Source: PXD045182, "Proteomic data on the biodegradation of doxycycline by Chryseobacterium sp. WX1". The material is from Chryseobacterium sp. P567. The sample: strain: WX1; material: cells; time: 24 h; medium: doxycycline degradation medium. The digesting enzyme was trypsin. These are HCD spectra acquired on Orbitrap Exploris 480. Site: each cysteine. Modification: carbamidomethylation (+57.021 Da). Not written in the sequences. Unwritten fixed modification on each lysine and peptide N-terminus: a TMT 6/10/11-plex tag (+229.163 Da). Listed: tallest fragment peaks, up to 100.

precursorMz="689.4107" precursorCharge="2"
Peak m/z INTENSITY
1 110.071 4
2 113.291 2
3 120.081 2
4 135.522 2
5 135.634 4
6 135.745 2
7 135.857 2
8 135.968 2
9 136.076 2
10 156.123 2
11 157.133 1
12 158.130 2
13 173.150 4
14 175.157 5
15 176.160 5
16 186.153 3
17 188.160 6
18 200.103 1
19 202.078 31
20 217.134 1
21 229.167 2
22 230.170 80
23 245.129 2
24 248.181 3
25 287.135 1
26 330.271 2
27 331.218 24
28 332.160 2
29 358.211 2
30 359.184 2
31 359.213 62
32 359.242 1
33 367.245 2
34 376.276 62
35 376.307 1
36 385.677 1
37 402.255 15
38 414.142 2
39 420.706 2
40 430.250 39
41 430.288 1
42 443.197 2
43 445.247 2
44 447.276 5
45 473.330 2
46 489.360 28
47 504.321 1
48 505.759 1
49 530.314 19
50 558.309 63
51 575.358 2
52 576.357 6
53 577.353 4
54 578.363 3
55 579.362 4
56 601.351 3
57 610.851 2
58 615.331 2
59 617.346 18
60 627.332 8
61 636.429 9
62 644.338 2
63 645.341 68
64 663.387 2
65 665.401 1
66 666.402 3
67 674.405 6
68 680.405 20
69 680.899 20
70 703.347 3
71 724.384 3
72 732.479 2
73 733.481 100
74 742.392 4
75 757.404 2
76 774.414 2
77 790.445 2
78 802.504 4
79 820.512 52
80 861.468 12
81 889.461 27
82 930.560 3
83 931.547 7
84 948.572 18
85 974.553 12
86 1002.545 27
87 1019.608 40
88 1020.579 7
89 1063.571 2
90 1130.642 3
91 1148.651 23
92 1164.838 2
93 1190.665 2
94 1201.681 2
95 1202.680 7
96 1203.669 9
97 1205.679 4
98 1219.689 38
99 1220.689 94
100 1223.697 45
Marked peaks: 120.081: immonium F; 200.103: AQ internal; 217.134: PF-CO internal; 230.170: cleaved tag; 245.129: PF internal; 287.135: AQS internal; 331.218: a1; 332.160: SPF internal; 358.211: PFL internal; 359.213: b1; 367.245: y4(2+); 376.276: y1; 402.255: a2; 430.250: b2; 445.247: SPFL internal; 489.360: y2; 530.314: a3; 558.309: b3; 617.346: a4; 627.332: b4-H2O; 636.429: y3; 645.341: b4; 680.405: parent-H2O(2+); 680.899: parent-NH3(2+); 724.384: b5-H2O; 733.481: y4; 742.392: b5; 802.504: y5-H2O; 820.512: y5; 861.468: a6; 889.461: b6; 930.560: y6-H2O; 931.547: y6-NH3; 948.572: y6; 974.553: a7; 1002.545: b7; 1019.608: y7
Top candidate: EAQSPFLK
Confidence: 99%
Could also be: none
Error: -0.1 ppm; Bonds covered: 7 of 7; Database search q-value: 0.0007; Neutral mass: 1376.807 Da; Order not shown by the fragments: none